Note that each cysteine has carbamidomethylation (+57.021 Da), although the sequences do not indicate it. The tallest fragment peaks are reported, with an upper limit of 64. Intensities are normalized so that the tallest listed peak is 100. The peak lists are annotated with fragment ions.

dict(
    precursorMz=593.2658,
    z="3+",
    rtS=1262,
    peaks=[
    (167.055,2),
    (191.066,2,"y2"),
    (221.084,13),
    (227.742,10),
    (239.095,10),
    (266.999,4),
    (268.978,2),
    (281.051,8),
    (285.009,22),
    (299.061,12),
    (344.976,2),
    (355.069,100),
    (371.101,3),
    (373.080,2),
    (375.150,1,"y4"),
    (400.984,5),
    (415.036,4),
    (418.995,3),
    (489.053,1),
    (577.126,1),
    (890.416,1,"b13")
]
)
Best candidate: GPGPGGPGGAGGAR(+0.98)GGAGGGPSGD
Estimated confidence: speculative
Neutral mass: 1776.776 Da

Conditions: Digestion protease: trypsin. The fragmentation method was HCD.